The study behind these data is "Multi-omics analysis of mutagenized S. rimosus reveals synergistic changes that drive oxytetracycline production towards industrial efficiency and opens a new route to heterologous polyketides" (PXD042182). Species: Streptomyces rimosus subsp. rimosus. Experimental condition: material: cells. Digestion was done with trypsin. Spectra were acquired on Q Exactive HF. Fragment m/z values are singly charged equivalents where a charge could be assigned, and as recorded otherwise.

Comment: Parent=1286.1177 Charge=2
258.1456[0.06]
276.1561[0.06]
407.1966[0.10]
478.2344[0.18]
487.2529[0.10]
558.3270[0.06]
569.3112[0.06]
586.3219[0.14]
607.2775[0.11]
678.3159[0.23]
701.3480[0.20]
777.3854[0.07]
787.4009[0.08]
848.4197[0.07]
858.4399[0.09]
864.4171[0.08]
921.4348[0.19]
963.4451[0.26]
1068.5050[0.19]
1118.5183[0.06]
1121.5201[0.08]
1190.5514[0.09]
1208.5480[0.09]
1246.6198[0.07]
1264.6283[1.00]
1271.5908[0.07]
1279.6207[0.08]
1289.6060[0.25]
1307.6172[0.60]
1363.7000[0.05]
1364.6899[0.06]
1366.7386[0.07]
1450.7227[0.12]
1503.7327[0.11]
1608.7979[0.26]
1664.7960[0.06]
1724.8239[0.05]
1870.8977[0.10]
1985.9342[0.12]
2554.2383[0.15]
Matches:
1. KAGTEVDFDGTSVPVFGSVAEAMEK (99%)
Modifications: none; Monoisotopic mass: 2570.2210 Da; Precursor mass error: -0.1 ppm; Intensity explained: 86%; Bond coverage: 17 of 24; Taxon: Streptomyces rimosus
Marked peaks:
  1264.6283 y12
  1307.6172 b13
  963.4451 b9
  1608.7979 y16
  1289.6060 b13-H2O
  678.3159 y6
  701.3480 b7
  1068.5050 y10
  921.4348 y9
  478.2344 y4
  586.3219 b6
  1450.7227 y14
  1985.9342 y19
  1503.7327 b15
  607.2775 y5
  1870.8977 y18
  407.1966 y3
  487.2529 b5
  1208.5480 b12
  1279.6207 a13
  1121.5201 b11
  864.4171 y8
  848.4197 b8
  777.3854 y7
  1246.6198 y12-H2O
  258.1456 y2-H2O
  558.3270 a6
  276.1561 y2
  1363.7000 y13